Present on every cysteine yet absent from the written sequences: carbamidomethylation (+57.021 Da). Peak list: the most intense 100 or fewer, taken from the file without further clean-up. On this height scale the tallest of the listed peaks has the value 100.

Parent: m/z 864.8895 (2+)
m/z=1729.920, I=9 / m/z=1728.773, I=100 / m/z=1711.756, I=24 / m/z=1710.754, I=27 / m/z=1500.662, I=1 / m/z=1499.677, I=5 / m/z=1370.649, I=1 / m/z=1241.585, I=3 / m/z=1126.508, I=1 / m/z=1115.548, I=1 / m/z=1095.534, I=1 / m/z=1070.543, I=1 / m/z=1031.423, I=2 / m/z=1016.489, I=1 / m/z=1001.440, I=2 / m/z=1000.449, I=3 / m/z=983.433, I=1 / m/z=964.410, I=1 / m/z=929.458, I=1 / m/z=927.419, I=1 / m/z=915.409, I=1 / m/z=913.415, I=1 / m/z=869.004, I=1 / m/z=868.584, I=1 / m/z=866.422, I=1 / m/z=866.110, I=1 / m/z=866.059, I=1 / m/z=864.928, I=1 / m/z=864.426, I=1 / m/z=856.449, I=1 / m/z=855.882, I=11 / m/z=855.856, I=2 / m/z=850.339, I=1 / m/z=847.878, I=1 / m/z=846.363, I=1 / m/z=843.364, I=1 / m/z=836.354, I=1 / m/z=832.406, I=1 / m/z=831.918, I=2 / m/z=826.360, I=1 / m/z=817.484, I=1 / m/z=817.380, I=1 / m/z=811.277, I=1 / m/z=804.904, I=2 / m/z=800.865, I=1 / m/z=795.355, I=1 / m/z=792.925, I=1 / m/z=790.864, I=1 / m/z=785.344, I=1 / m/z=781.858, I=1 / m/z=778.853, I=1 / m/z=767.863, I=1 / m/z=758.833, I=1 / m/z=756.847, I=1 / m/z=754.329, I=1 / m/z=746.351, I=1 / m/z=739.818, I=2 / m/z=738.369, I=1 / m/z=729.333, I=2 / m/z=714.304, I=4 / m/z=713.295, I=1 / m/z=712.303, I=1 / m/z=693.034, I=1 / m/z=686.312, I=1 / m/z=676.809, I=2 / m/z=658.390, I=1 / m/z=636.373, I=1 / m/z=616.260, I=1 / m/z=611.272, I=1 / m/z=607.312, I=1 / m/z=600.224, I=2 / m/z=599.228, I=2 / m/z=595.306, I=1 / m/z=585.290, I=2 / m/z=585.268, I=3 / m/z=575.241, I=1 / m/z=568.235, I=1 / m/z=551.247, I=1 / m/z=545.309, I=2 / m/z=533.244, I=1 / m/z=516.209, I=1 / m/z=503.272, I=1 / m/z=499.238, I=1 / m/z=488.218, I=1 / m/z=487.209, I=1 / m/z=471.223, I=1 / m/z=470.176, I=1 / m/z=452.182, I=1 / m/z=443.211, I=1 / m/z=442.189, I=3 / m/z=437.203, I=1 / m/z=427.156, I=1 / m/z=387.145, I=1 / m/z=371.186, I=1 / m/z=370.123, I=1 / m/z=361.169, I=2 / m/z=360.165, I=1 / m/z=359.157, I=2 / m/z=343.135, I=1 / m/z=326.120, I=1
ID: QTEQEISQAESHDAR, probability 0.95
Molecular formula: C68H109N23O30; Share of listed intensity explained: 48%; Protein: Lipoprotein (Amuc_1486, B2UL35); Position in protein: 60-74; Organism: Akkermansia muciniphila; Observed mass: 1727.764 Da; Specificity: one end was not made by the enzyme; Order not shown by the fragments: Q4-E5, Q8-E10, S11-R15
Fragment assignments: 359.16 -> b3 | 585.27 -> y5 | 599.23 -> b5-NH3 | 616.26 -> b5 | 676.81 -> y12-H2O 2+ | 800.87 -> y14 2+ | 855.88 -> prec-H2O 2+ | 913.42 -> y8 | 927.42 -> b8-NH3 | 983.43 -> y9-NH3 | 1000.45 -> y9 | 1095.53 -> y10-H2O | 1126.51 -> b10-H2O | 1370.65 -> y12 | 1499.68 -> y13 | 1728.77 -> prec

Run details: The sample originates from Akkermansia muciniphila ATCC BAA-835. The sample: strain: ATCC BAA-835; treatment: monoculture; medium: BHI base medium; material: cell pellet; time: 24 h. Cleaved with trypsin. The experiment used timsTOF Pro as its mass spectrometer.